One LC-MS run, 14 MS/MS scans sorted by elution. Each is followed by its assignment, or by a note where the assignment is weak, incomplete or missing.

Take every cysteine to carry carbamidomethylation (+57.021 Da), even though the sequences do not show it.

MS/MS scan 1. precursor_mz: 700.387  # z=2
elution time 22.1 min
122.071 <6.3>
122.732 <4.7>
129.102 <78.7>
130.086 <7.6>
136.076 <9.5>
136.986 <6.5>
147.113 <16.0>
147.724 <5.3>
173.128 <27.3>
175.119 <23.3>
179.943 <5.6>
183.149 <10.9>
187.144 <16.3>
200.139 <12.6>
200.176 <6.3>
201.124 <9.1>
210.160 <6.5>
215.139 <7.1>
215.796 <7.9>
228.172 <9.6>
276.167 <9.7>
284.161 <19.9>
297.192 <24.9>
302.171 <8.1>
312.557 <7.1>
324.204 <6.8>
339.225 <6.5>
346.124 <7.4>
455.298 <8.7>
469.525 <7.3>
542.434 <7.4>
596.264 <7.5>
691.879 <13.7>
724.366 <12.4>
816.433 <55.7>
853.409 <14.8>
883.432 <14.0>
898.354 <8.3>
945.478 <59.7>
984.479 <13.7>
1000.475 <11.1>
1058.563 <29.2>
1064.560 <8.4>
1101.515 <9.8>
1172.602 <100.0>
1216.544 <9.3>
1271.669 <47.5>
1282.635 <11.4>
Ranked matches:
1) KVNLENNAQITR (confident)
Chemical formula: C58H102N20O20 | Precursor neutral mass: 1398.759 Da
Fragment assignments: y1 at 175.119, y2 at 276.167, y7 at 816.433, y8 at 945.478, y9 at 1058.563, y10 at 1172.602, y11 at 1271.669, b2 at 228.172, b4 at 455.298, b2-H2O at 210.160, b3-H2O at 324.204, a2 at 200.176, p-NH3++ at 691.879, int(IT-CO) at 187.144, int(IT) at 215.139

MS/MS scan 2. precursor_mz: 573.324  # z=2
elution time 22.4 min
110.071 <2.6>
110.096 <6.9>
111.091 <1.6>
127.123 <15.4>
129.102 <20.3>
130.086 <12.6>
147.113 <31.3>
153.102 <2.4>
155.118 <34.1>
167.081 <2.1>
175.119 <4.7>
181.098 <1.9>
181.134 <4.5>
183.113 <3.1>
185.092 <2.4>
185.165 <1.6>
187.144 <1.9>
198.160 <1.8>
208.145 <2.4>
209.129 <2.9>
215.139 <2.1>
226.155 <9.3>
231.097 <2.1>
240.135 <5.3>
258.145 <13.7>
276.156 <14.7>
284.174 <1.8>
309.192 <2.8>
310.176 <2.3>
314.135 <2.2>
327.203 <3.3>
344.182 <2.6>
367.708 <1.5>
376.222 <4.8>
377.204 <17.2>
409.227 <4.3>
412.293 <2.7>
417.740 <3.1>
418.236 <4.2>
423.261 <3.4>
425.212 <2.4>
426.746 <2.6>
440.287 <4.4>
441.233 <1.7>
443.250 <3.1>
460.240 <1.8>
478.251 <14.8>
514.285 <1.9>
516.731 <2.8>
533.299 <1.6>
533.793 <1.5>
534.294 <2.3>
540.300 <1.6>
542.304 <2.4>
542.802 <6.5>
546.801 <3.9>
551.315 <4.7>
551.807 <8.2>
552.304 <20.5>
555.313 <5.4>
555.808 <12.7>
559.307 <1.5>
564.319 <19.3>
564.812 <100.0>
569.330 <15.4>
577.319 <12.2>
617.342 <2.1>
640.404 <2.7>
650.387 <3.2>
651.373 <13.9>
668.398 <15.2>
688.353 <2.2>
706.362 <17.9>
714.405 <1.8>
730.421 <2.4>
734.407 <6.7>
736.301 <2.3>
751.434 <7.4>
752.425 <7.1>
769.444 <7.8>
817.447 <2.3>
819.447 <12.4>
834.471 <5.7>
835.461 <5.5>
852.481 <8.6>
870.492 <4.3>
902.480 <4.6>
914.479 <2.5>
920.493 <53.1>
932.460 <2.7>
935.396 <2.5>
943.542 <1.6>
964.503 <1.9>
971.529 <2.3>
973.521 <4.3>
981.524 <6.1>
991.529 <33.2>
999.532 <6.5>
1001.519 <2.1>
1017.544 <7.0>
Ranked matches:
1) [Delta:H(2)C(2)]-KATIEVTTEK (fairly confident)
Precursor neutral mass: 1144.633 Da
Fragment assignments: y1 at 147.113, y2 at 276.156, y3 at 377.204, y4 at 478.251, y5 at 577.319, y6 at 706.362, y7 at 819.447, y8 at 920.493, y9 at 991.529, b1 at 155.118, b2 at 226.155, b3 at 327.203, b4 at 440.287, b5 at 569.330, b6 at 668.398, b7 at 769.444, b8 at 870.492, b9 at 999.532, y1-H2O at 129.102, y1-NH3 at 130.086, y2-H2O at 258.145, y4-H2O at 460.240, y5-H2O at 559.307, y6-H2O at 688.353, y8-H2O at 902.480, y9-H2O at 973.521, b2-H2O at 208.145, b2-NH3 at 209.129, b3-H2O at 309.192, b3-NH3 at 310.176, b4-NH3 at 423.261, b5-H2O at 551.315, b5-NH3 at 552.304, b6-H2O at 650.387, b6-NH3 at 651.373, b7-H2O at 751.434, b7-NH3 at 752.425, b7-H2O++ at 376.222, b8-H2O at 852.481, b8-H2O++ at 426.746, b9-H2O at 981.524, a1 at 127.123, a2 at 198.160, a4 at 412.293, a6 at 640.404, p-H2O++ at 564.319, p-NH3++ at 564.812, int(TI-CO) at 187.144, int(TI) at 215.139, int(TE) at 231.097, int(TIE) at 344.182, int(TIEV) at 443.250

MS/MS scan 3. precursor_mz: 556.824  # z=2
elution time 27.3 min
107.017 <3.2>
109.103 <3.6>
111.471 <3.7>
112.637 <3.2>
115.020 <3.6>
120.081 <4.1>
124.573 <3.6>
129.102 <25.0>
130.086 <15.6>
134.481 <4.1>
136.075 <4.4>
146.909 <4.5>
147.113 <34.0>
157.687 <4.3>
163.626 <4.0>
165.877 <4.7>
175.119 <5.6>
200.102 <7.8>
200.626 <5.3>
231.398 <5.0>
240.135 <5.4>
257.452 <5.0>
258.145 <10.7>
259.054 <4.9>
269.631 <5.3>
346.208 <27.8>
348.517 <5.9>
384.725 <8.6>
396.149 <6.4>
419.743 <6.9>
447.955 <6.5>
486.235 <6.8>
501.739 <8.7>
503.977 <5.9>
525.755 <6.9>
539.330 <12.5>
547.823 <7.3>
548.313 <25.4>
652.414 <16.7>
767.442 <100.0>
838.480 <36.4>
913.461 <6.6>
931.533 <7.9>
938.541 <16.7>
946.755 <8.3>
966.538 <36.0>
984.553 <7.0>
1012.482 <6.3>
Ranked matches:
1) [Delta:H(2)C(2)]-RGVSLLDAQK (tentative)
Precursor neutral mass: 1111.633 Da
Fragment assignments: y1 at 147.113, y3 at 346.208, b5 at 539.330, b6 at 652.414, b7 at 767.442, b8 at 838.480, b8++ at 419.743, b9 at 966.538, y1-H2O at 129.102, y1-NH3 at 130.086, y2-NH3 at 258.145, a9 at 938.541, p-H2O++ at 547.823, p-NH3++ at 548.313, int(AQ) at 200.102

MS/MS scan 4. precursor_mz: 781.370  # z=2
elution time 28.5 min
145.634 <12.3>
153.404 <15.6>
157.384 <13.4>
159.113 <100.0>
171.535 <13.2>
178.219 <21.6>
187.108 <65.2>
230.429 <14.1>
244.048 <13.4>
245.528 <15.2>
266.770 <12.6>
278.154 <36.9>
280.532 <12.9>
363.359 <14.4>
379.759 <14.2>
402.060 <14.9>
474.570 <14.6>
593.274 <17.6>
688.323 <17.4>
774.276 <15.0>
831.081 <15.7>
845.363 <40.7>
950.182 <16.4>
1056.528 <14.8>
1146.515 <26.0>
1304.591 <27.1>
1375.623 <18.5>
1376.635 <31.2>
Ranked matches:
1) SVAGTSTLHDWEMK (fairly confident)
Chemical formula: C67H104N18O23S | Precursor neutral mass: 1560.725 Da
Fragment assignments: y2 at 278.154, y4 at 593.274, y6 at 845.363, y9 at 1146.515, y11 at 1304.591, y12 at 1375.623, y12++ at 688.323, b2 at 187.108, a2 at 159.113

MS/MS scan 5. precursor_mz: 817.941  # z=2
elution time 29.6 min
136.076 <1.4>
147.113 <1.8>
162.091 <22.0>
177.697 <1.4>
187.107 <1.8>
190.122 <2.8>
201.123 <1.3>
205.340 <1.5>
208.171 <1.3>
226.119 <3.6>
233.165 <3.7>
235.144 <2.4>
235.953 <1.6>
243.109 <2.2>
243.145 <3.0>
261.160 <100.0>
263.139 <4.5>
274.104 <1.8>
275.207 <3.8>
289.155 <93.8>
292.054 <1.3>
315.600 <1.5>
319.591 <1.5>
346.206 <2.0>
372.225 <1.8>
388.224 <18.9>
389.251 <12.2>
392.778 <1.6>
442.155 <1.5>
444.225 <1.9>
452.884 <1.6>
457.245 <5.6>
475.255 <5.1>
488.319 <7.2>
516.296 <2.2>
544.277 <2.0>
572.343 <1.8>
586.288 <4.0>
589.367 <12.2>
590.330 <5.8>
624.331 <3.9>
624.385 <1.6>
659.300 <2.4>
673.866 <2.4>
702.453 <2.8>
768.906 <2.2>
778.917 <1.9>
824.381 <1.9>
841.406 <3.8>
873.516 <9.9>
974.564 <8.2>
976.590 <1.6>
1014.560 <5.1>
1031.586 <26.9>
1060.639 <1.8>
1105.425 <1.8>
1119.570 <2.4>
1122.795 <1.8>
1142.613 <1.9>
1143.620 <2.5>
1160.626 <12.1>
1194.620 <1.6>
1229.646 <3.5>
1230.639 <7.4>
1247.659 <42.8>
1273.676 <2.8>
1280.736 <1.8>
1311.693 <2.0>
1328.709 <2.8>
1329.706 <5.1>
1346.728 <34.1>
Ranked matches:
1) [Delta:H(2)C(2)]-VYVSEGTGNITVNKK (fairly confident)
Precursor neutral mass: 1633.867 Da
Fragment assignments: y1 at 147.113, y2 at 275.207, y3 at 389.251, y4 at 488.319, y5 at 589.367, y6 at 702.453, y8 at 873.516, y9 at 974.564, y10 at 1031.586, y10++ at 516.296, y11 at 1160.626, y12 at 1247.659, y12++ at 624.331, y13 at 1346.728, y13++ at 673.866, b2 at 289.155, b3 at 388.224, b4 at 475.255, y3-NH3 at 372.225, y5-NH3 at 572.343, y10-NH3 at 1014.560, y11-H2O at 1142.613, y12-H2O at 1229.646, y12-NH3 at 1230.639, y13-H2O at 1328.709, y13-NH3 at 1329.706, b4-H2O at 457.245, b5-H2O at 586.288, a2 at 261.160, int(VS) at 187.107, int(TV) at 201.123, int(YV-CO) at 235.144, int(NK) at 243.145, int(YV) at 263.139, int(SEG) at 274.104, immonium Y at 136.076, y11-H2O M+1 at 1143.620

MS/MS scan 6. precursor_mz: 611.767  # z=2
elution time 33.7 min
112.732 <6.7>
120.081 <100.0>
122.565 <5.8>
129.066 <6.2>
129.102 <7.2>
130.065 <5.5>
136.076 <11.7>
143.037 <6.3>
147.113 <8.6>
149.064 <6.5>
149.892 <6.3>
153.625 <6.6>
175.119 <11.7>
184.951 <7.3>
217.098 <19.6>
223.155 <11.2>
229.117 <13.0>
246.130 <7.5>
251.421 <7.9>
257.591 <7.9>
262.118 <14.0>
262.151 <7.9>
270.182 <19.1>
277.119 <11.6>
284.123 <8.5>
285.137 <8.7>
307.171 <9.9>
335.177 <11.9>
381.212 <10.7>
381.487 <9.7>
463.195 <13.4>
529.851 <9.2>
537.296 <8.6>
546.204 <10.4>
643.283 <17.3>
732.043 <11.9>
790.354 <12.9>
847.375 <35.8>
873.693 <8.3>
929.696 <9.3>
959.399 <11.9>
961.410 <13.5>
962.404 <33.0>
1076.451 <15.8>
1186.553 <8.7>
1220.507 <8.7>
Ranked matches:
1) FNNGFYW[Dioxidation]SR (fairly confident)
Chemical formula: C57H71N15O16 | Precursor neutral mass: 1221.519 Da
Fragment assignments: y1 at 175.119, y2 at 262.151, y4 at 643.283, y5 at 790.354, y6 at 847.375, y7 at 961.410, b2 at 262.118, y3-NH3 at 463.195, immonium F at 120.081, immonium Y at 136.076

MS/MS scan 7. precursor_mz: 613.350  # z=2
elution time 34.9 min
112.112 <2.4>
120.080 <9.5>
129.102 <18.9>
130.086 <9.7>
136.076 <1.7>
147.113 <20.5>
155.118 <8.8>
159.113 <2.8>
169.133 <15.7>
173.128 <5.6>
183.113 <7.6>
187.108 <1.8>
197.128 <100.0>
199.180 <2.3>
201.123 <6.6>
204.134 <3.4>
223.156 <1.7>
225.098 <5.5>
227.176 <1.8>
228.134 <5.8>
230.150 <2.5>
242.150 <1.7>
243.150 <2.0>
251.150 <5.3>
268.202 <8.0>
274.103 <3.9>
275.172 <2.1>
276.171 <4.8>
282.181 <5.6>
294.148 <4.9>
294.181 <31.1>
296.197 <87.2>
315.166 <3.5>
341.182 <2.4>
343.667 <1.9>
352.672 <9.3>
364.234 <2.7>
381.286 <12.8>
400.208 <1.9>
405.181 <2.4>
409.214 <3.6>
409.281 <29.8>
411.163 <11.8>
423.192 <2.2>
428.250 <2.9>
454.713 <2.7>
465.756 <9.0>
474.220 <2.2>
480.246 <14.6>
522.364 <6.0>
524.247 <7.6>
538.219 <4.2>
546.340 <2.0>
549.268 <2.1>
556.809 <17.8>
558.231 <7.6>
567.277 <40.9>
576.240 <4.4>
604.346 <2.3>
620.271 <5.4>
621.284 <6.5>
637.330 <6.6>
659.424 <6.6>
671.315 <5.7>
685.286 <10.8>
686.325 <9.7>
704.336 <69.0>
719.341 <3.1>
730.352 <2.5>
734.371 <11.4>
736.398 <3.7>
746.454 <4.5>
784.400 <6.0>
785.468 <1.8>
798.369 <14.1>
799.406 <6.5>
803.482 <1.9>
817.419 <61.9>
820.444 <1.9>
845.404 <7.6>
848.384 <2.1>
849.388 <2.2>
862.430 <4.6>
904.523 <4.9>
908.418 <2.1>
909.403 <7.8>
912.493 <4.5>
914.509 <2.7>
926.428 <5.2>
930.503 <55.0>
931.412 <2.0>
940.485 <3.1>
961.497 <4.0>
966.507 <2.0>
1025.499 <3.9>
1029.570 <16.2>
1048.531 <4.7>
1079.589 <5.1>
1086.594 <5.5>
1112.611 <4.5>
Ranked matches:
1) [Delta:H(2)C(2)]-LGVLLHSGEFK (leaning)
Precursor neutral mass: 1224.685 Da
Fragment assignments: y1 at 147.113, y2 at 294.181, y4 at 480.246, y5 at 567.277, y6 at 704.336, y6++ at 352.672, y7 at 817.419, y7++ at 409.214, y8 at 930.503, y8++ at 465.756, y9 at 1029.570, y10 at 1086.594, b2 at 197.128, b3 at 296.197, b4 at 409.281, b5 at 522.364, b6 at 659.424, b7 at 746.454, b8 at 803.482, b10 at 1079.589, y1-H2O at 129.102, y1-NH3 at 130.086, y2-H2O at 276.171, y5-H2O at 549.268, y6-H2O at 686.325, y6-H2O++ at 343.667, y7-H2O at 799.406, y7-H2O++ at 400.208, y8-H2O at 912.493, b8-H2O at 785.468, b9-H2O at 914.509, a1 at 112.112, a2 at 169.133, a3 at 268.202, a4 at 381.286, p-H2O++ at 604.346, int(LL-CO) at 199.180, int(LH-CO) at 223.156, int(HS) at 225.098, int(LL) at 227.176, int(LH) at 251.150, int(SGE) at 274.103, int(LLH) at 364.234, int(HSGE) at 411.163, immonium F at 120.080

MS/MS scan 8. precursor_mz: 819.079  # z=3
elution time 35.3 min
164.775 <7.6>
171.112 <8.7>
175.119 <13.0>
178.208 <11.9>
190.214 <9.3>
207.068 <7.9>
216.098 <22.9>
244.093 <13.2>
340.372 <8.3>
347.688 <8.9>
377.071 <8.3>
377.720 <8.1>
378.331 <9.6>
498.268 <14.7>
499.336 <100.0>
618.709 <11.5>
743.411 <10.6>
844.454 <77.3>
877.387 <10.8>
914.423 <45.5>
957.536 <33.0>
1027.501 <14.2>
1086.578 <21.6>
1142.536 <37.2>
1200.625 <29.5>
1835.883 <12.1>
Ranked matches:
1) [Acetyl]-KNNVESAEIDLNEITEDPVKR (fairly confident)
Chemical formula: C103H171N29O40 | Precursor neutral mass: 2454.215 Da
Fragment assignments: y1 at 175.119, y4 at 499.336, y6 at 743.411, y7 at 844.454, y8 at 957.536, y9 at 1086.578, y10 at 1200.625, b1 at 171.112, b4 at 498.268, b8 at 914.423, b9 at 1027.501, b10 at 1142.536, int(NE-CO) at 216.098, int(NE) at 244.093

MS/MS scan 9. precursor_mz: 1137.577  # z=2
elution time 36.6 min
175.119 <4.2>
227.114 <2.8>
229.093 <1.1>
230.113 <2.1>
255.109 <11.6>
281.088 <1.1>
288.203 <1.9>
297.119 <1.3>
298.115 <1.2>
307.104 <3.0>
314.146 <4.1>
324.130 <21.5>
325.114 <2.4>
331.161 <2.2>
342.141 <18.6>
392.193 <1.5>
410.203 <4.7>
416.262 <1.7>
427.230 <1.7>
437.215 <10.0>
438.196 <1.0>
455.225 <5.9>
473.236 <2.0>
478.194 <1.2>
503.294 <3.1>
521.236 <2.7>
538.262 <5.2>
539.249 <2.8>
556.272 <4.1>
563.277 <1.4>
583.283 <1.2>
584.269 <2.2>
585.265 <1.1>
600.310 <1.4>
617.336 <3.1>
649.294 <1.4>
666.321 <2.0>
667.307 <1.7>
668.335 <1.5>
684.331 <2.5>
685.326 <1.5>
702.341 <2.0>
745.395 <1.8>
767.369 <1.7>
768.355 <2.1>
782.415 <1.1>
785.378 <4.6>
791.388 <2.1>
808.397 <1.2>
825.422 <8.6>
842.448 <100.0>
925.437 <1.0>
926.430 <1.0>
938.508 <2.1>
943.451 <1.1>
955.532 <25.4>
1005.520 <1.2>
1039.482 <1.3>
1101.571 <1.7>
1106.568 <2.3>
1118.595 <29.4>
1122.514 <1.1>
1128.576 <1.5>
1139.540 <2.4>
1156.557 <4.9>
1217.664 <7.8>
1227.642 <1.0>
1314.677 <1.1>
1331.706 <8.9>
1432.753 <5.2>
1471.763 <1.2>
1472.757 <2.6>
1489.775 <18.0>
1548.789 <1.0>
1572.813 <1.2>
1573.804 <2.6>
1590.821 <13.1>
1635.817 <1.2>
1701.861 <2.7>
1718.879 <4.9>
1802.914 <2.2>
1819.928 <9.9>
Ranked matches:
1) [Delta:H(2)C(2)]-NNSITQTGTNVYLPQNSQLR (leaning)
Precursor neutral mass: 2273.139 Da
Fragment assignments: y1 at 175.119, y2 at 288.203, y3 at 416.262, y4 at 503.294, y5 at 617.336, y6 at 745.395, y7 at 842.448, y8 at 955.532, y9 at 1118.595, y10 at 1217.664, y11 at 1331.706, y12 at 1432.753, y13 at 1489.775, y14 at 1590.821, y15 at 1718.879, y16 at 1819.928, b2 at 255.109, b3 at 342.141, b4 at 455.225, b5 at 556.272, b6 at 684.331, b7 at 785.378, b9 at 943.451, b11 at 1156.557, y5-NH3 at 600.310, y7-NH3 at 825.422, y8-NH3 at 938.508, y9-NH3 at 1101.571, y11-NH3 at 1314.677, y13-H2O at 1471.763, y13-NH3 at 1472.757, y14-H2O at 1572.813, y14-NH3 at 1573.804, y15-NH3 at 1701.861, y16-NH3 at 1802.914, b3-H2O at 324.130, b3-NH3 at 325.114, b4-H2O at 437.215, b4-NH3 at 438.196, b5-H2O at 538.262, b5-NH3 at 539.249, b6-H2O at 666.321, b6-NH3 at 667.307, b7-H2O at 767.369, b7-NH3 at 768.355, b9-H2O at 925.437, b10-H2O at 1039.482, b11-NH3 at 1139.540, a2 at 227.114, a3 at 314.146, a4 at 427.230, p-H2O++ at 1128.576, int(TQ) at 230.113, int(TQT) at 331.161, int(PQNSQL) at 668.335

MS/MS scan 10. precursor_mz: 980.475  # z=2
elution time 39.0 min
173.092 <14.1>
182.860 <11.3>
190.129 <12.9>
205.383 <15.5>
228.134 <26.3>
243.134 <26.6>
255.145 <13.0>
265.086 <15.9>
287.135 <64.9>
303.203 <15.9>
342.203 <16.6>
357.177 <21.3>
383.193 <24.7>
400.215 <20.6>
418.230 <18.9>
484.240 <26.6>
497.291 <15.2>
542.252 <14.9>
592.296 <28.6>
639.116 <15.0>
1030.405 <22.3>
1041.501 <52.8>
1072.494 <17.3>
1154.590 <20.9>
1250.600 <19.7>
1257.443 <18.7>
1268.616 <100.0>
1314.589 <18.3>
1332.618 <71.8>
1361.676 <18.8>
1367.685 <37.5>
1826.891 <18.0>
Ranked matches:
1) TANLEVPVSM[Oxidation]FYSSN[Deamidated]GVK (fairly confident)
Chemical formula: C86H134N20O30S | Precursor neutral mass: 1958.935 Da
Fragment assignments: y3 at 303.203, y4 at 418.230, y6 at 592.296, y12 at 1332.618, b2 at 173.092, b3 at 287.135, b4 at 400.215, y10-CH4SO at 1072.494, y12-CH4SO at 1268.616, y12-H2O at 1314.589, y13-CH4SO at 1367.685, b4-NH3 at 383.193, b10-NH3 at 1041.501, int(LEV) at 342.203, int(NLE) at 357.177

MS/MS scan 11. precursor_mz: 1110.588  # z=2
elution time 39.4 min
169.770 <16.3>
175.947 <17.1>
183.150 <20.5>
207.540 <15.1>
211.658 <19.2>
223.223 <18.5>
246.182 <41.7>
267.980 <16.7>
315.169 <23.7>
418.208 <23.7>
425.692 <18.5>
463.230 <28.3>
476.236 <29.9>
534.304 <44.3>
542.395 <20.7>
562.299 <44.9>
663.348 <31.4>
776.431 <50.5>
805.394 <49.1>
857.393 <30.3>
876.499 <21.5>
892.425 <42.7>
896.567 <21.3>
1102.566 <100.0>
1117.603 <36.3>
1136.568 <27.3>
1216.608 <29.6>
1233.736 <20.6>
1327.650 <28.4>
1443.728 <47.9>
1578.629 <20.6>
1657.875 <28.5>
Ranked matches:
1) KGYNVTIVQNPLSSLEDDVK as its M+1 isotope (confident)
Chemical formula: C97H159N25O34 | Precursor neutral mass: 2219.161 Da (M+1 peak)
Fragment assignments: y2 at 246.182, y4 at 476.236, y7 at 805.394, y8 at 892.425, y10 at 1102.566, y11 at 1216.608, y13 at 1443.728, y15 at 1657.875, b4 at 463.230, b5 at 562.299, b6 at 663.348, b7 at 776.431, b10 at 1117.603, y12-NH3 at 1327.650, a5 at 534.304, int(NVT) at 315.169

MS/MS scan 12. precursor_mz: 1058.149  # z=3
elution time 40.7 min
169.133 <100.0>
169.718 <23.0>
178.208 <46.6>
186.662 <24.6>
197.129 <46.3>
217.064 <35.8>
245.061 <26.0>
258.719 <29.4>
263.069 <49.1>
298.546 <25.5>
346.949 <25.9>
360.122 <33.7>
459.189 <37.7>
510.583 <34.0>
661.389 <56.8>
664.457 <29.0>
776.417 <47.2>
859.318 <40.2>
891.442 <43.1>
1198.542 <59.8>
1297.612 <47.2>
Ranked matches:
1) M[Oxidation]DPVFGQLSFDDHEQIVFCN[Deamidated]DKDTGLK (fairly confident)
Chemical formula: C138H206N34O48S2 | Precursor neutral mass: 3171.425 Da
Fragment assignments: y6 at 661.389, y7 at 776.417, y8 at 891.442, y10 at 1198.542, y11 at 1297.612, b2 at 263.069, b3 at 360.122, b4 at 459.189, b2-H2O at 245.061, int(PV-CO) at 169.133, int(PV) at 197.129

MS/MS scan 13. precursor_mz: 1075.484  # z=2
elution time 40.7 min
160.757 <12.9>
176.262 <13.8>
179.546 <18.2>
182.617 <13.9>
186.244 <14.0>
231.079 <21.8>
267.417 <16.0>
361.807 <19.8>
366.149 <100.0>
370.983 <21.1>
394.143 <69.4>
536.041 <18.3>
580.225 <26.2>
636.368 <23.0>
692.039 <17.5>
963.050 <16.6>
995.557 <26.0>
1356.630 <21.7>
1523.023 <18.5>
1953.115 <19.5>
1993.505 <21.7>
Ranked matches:
1) [Acetyl]-MGYWVDMDDPYVTYKPK (tentative)
Precursor neutral mass: 2148.953 Da
Fragment assignments: y5 at 636.368, y8 at 995.557, y11 at 1356.630, b2 at 231.079, b3 at 394.143, b4 at 580.225, a3 at 366.149

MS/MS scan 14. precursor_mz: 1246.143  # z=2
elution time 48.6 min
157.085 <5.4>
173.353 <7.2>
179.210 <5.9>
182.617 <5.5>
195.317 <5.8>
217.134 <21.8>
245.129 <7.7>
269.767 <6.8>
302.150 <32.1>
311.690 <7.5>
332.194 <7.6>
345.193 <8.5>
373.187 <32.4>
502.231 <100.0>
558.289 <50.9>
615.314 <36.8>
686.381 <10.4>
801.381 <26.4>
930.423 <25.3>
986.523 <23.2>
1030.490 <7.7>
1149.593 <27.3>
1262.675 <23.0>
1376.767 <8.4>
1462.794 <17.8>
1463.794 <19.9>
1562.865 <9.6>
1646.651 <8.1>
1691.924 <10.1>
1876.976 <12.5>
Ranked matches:
1) [Delta:H(2)C(2)]-AFGAEIADEVSILYGGSVKPENAK (fairly confident)
Precursor neutral mass: 2490.271 Da
Fragment assignments: y3 at 332.194, y5 at 558.289, y6 at 686.381, y10 at 986.523, y11 at 1149.593, y12 at 1262.675, y14 at 1462.794, y18 at 1876.976, b2 at 245.129, b3 at 302.150, b4 at 373.187, b5 at 502.231, b6 at 615.314, b8 at 801.381, b9 at 930.423, a2 at 217.134, a4 at 345.193, y14 M+1 at 1463.794

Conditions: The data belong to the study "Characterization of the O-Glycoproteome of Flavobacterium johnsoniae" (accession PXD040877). The specimen is from Flavobacterium johnsoniae UW101. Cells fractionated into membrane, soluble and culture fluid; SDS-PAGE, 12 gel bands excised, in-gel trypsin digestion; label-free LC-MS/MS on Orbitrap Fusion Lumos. Recorded for this sample: strain: UW101; extract: SDS-PAGE gel bands, trypsin digest. enzyme=trypsin. Instrument: Orbitrap Fusion Lumos.